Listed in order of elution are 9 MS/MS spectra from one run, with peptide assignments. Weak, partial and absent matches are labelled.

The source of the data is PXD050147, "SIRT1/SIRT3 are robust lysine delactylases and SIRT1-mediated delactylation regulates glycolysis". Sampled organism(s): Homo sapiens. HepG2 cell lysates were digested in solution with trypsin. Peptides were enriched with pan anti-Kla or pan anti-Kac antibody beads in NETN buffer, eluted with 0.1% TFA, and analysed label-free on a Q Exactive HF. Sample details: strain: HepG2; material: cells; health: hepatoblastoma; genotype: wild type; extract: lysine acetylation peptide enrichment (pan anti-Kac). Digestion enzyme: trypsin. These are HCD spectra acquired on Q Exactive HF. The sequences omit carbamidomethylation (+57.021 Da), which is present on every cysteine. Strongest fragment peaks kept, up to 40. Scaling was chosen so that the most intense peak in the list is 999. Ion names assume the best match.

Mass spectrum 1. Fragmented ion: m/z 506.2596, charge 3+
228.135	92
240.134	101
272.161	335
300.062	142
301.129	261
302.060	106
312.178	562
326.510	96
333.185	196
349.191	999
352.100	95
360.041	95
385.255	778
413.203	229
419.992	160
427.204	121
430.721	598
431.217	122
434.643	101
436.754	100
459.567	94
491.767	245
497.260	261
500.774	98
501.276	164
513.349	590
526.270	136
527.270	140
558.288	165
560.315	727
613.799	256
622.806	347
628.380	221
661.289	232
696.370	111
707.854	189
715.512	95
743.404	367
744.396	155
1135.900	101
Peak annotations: 272.161 [b2] | 385.255 [y3] | 491.767 [y8-18^2+] | 500.774 [y8^2+] | 501.276 [y8^2+ 13C] | 513.349 [y4] | 558.288 [y9^2+] | 613.799 [y10-18^2+] | 622.806 [y10^2+] | 628.380 [y5] | 707.854 [y11^2+] | 743.404 [y6]
Candidate: TK(ac)EDEKDDKPIR isolated at M+1 (almost certain, 99%)
Intensity explained: 38%; From protein: 26S proteasome regulatory subunit 7 (PSMC2, P35998); Location: 12-23

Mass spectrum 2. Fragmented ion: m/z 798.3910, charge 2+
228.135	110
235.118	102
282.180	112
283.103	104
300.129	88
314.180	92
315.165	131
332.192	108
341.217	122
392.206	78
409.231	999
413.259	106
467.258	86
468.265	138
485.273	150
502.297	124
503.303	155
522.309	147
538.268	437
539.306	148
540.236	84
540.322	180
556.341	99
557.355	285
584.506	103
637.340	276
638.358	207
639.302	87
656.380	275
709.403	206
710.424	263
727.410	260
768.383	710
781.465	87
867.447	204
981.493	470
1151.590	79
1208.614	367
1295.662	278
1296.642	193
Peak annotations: 228.135 [int(GK(ac))] | 235.118 [int(PH)] | 283.103 [b3-17] | 300.129 [b3] | 315.165 [int(SGK(ac))] | 392.206 [y3-17] | 409.231 [y3] | 538.268 [y4] | 637.340 [y5] | 768.383 [y6] | 867.447 [y7] | 981.493 [y8] | 1151.590 [y9] | 1208.614 [y10] | 1295.662 [y11]
Candidate: GNQSGK(ac)NVMVEPHR isolated at M+1 (almost certain, 99%)
Intensity explained: 54%; From protein: rRNA 2'-O-methyltransferase fibrillarin (FBL, P22087); Location: 79-92

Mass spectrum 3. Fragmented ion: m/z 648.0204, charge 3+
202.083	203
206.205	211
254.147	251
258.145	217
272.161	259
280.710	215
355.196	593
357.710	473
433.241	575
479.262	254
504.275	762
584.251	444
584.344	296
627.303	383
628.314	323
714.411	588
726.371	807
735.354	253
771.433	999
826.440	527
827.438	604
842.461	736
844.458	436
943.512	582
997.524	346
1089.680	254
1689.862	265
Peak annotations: 254.147 [int(TK(ac)-18)] | 258.145 [y2-17] | 272.161 [int(TK(ac))] | 355.196 [b3] | 357.710 [y7^2+] | 433.241 [y4] | 504.275 [y5] | 627.303 [b6] | 714.411 [y7] | 726.371 [b7] | 771.433 [y8] | 827.438 [b8] | 842.461 [y9] | 943.512 [y10] | 997.524 [b9]
Candidate: KPESNAVTK(ac)TAGPIASAQK isolated at M+2 (almost certain, 99%)
Intensity explained: 69%; From protein: Microtubule-associated protein 4 (MAP4, P27816); Location: 968-986

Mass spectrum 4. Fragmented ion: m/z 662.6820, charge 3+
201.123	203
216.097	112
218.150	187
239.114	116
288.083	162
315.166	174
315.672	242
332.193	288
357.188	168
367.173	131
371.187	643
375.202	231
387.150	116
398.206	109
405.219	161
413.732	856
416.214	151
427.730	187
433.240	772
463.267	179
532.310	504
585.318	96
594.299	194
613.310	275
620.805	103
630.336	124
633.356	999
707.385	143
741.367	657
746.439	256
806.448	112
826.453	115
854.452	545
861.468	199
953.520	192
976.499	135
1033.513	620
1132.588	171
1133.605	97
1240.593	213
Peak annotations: 216.097 [int(GSA)] | 315.166 [b3] | 371.187 [b7^2+] | 427.730 [b8^2+] | 741.367 [b7] | 826.453 [a8] | 854.452 [b8] | 953.520 [b9] | 976.499 [y9] | 1033.513 [y10] | 1132.588 [y11]
Candidate: KGEETPVIVGSALCALEGR (about even, 40%)

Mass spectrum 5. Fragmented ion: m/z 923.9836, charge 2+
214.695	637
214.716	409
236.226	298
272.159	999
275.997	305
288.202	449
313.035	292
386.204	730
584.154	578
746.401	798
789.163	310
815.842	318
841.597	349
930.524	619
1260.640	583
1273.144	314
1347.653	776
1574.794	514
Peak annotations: 272.159 [b2] | 288.202 [y2] | 386.204 [b3] | 746.401 [y6] | 930.524 [y8] | 1260.640 [y11] | 1574.794 [y14]
Candidate: TK(ac)NLSSNEAISLEEIR isolated at M+1 (highly likely, 90%)
Intensity explained: 51%; From protein: DNA-dependent protein kinase catalytic subunit (PRKDC, P78527); Location: 837-852

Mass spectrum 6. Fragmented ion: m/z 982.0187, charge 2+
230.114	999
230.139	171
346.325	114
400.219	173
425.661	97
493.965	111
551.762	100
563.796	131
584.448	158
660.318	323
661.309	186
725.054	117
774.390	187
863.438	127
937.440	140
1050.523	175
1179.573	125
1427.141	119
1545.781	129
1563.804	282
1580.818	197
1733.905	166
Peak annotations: 230.114 [y2] | 400.219 [y3] | 660.318 [b12-18^2+] | 661.309 [b6] | 774.390 [b7] | 937.440 [b8] | 1050.523 [b9] | 1179.573 [b10] | 1545.781 [b14-18] | 1563.804 [b14] | 1733.905 [b15]
Candidate: ALSDHHIYLEGTLLK(ac)PN (highly likely, 90%)
Error: +0.9 ppm; Intensity explained: 67%; From protein: Fructose-bisphosphate aldolase A (ALDOA, P04075); Location: 216-232

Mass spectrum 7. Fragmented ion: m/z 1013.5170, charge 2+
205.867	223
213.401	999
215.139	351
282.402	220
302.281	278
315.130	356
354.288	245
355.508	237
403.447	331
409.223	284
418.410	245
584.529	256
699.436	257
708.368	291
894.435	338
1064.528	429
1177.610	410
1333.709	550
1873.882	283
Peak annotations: 215.139 [b2] | 315.130 [int(AQD)] | 409.223 [y3] | 708.368 [y6] | 894.435 [y8] | 1064.528 [y9] | 1177.610 [y10] | 1333.709 [y12]
Candidate: TIAQDYGVLK(ac)ADEGISFR isolated at M+1 (highly likely, 90%)
Intensity explained: 46%; From protein: Peroxiredoxin-1 (PRDX1, Q06830); Location: 111-128

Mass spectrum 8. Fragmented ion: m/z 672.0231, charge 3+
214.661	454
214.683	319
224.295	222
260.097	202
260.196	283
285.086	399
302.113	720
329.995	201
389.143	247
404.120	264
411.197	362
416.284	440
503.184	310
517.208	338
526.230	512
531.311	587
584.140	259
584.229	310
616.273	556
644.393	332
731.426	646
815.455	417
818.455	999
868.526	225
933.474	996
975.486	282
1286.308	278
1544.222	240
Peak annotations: 260.196 [y2] | 389.143 [b3] | 404.120 [int(CEN)] | 503.184 [b4] | 616.273 [b5] | 644.393 [y5] | 815.455 [y7] | 975.486 [y8]
Candidate: VCENIPIVLCGNK(ac)VDIK isolated at M+1 (highly likely, 90%)
Intensity explained: 24%; From protein: GTP-binding nuclear protein Ran (RAN, P62826); Location: 111-127

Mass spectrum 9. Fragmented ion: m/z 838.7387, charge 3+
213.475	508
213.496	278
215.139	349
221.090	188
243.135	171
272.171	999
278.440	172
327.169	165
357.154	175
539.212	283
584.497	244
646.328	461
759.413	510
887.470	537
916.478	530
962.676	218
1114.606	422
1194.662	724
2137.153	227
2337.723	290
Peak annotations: 215.139 [a2] | 221.090 [int(YG)] | 243.135 [b2] | 272.171 [y2] | 646.328 [y5] | 759.413 [y6] | 887.470 [y7] | 916.478 [b8] | 1114.606 [y9]
Candidate: LEFSPQTLCCYGK(ac)QLCTIPR isolated at M+1 (highly likely, 90%)
Intensity explained: 56%; From protein: Histone acetyltransferase p300 (EP300, Q09472); Location: 1168-1187